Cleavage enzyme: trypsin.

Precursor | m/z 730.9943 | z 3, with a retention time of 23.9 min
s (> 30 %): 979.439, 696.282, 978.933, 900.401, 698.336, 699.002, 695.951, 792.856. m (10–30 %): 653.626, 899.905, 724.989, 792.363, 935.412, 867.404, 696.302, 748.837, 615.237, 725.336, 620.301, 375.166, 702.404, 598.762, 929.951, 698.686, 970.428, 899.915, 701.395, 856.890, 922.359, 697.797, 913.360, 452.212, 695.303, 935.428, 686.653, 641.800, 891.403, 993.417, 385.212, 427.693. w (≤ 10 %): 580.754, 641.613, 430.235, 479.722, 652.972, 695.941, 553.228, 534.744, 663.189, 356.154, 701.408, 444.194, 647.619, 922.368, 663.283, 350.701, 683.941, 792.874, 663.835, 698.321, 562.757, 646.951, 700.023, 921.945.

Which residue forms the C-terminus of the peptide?
That is arginine (R).

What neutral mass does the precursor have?
M = (m/z − 1.00728) × 3 = 2189.961 Da.

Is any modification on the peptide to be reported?
Yes, it bears phosphorylation on S14.

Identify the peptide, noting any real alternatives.
SFSASQSTDREGAS[Phospho]PVTEVR
Confidence: fairly confident, 95%
Competing matches: SFSASQSTDREGASPVT[Phospho]EVR - doubtful, 5%
Positional isomers that this scan does not fully resolve.

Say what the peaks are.
350.701 y_6^2, 375.166 b_4-H2O, 562.757 y_10^2, 598.762 b_11^2, 695.303 b_7, 698.321 y_12^2, 698.336 p-H3PO4^3, 724.989 p-H2O^3, 748.837 y_13^2, 792.363 y_14^2, 867.404 y_7, 891.403 y_16-NH3^2, 899.905 y_16^2, 929.951 y_18-H3PO4^2, 935.428 y_17^2, 970.428 y_18-NH3^2, 978.933 y_18^2, 979.439 y_18^2 13C

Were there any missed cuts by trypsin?
It contains 1, located after R10.